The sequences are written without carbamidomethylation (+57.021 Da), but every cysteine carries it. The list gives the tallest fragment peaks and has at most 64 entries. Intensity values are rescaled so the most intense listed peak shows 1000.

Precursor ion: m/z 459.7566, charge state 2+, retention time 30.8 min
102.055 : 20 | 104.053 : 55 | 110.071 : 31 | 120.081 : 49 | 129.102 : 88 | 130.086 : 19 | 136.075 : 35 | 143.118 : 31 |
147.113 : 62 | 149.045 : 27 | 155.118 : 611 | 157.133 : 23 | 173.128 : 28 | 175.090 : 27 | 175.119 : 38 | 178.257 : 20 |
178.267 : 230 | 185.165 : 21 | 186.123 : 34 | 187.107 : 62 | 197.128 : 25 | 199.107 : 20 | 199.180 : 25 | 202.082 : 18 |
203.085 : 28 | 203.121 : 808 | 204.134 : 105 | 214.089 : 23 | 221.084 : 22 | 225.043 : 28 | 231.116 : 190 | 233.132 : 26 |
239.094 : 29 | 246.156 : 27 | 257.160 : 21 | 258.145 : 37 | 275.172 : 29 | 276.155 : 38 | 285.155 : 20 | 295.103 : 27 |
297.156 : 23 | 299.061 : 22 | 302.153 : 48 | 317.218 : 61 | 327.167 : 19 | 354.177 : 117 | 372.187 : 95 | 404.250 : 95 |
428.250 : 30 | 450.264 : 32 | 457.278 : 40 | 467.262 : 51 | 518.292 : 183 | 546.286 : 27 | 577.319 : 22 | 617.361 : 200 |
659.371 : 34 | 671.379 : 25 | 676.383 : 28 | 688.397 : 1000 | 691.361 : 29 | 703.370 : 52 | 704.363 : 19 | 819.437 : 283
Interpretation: VMAVNSIGK
Assignment confidence: secure, 99%
Formula: C39H71N11O12S; Monoisotopic mass: 917.5004 Da; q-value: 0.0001; Protein match: Neuronal cell adhesion molecule (NRCAM, A0A2I3LP58); Protein positions: 721-729; Stretches of unproven order: none
Peak assignments:
- immonium M, 104.05
- y1-H2O, 129.10
- y1-NH3, 130.09
- y1, 147.11
- internal-MA-CO, 175.09
- y2-H2O, 186.12
- y2-NH3, 187.11
- internal-NS, 202.08
- internal-MA, 203.09
- a2, 203.12
- y2, 204.13
- b2, 231.12
- internal-SIG, 258.15
- internal-AVN, 285.16
- b3, 302.15
- y3, 317.22
- internal-AVNS, 372.19
- y4, 404.25
- y5, 518.29
- y6, 617.36
- y7, 688.40
- y8, 819.44

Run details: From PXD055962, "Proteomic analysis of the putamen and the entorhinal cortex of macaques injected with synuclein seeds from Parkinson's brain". Enzymatic digestion was performed using trypsin. Mass spectrometer Orbitrap Fusion Lumos, fragmentation HCD.